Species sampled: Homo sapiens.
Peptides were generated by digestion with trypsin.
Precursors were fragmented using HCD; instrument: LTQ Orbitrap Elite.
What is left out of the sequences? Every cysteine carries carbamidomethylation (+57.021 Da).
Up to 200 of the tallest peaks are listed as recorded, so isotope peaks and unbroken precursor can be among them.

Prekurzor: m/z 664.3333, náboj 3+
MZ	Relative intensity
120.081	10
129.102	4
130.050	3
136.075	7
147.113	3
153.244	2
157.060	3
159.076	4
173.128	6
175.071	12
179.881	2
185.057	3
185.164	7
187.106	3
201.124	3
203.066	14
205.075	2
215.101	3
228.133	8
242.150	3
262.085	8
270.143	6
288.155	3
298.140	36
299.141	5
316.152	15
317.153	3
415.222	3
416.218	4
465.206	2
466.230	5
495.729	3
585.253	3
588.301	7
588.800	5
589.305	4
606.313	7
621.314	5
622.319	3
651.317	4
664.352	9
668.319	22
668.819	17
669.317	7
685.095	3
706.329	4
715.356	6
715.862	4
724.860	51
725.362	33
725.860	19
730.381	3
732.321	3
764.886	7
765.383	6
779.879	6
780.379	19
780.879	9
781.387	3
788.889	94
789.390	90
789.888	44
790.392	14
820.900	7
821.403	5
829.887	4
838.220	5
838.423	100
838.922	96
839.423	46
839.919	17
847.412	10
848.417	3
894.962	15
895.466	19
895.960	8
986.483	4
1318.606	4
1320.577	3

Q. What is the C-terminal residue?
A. Phenylalanine, i.e. F.

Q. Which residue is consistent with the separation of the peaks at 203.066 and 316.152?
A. The observed gap, 113.086, agrees with the residue mass of leucine or isoleucine (L/I), 113.084.

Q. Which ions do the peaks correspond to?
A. 621.314 is y5, 847.412 is y7, 588.301 is y10++, 668.319 is y11++, 724.860 is y12++, 788.889 is y13++, 838.423 is y14++, 894.962 is y15++, 203.066 is b2, 316.152 is b3, 415.222 is b4, 986.483 is y8-NH3, 1318.606 is y11-NH3, 779.879 is y13-H2O++, 780.379 is y13-NH3++, 185.057 is b2-H2O, 298.140 is b3-H2O, 175.071 is a2, 288.155 is a3, 173.128 is internal SI-CO, 201.124 is internal SI, 228.133 is internal VQ, 242.150 is internal QL, 262.085 is internal CT, 120.081 is imm F, 299.141 is b3-H2O iso1, 317.153 is b3 iso1, 588.800 is y10++ iso1, 589.305 is y10++ iso2, 622.319 is y5 iso1, 668.819 is y11++ iso1, 669.317 is y11++ iso2, 725.362 is y12++ iso1, 725.860 is y12++ iso2, 780.879 is y13-NH3++ iso1, 781.387 is y13-NH3++ iso2, 789.390 is y13++ iso1, 789.888 is y13++ iso2, 790.392 is y13++ iso3, 838.922 is y14++ iso1, 839.423 is y14++ iso2, 839.919 is y14++ iso3, 848.417 is y7 iso1, 895.466 is y15++ iso1, 895.960 is y15++ iso2

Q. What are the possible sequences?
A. DSIVQLCTARPERPMAF
Estimated confidence: 0.99

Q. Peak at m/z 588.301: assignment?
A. The m/z 588.301 peak is y10++, meaning the last 10 residues (TARPERPMAF), charge 2+.

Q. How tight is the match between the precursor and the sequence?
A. Compared with the calculated m/z (664.3328), the error amounts to +0.8 ppm.

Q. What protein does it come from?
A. cAMP-dependent protein kinase type I-alpha regulatory subunit (PRKAR1A, P10644), residues 33 to 49.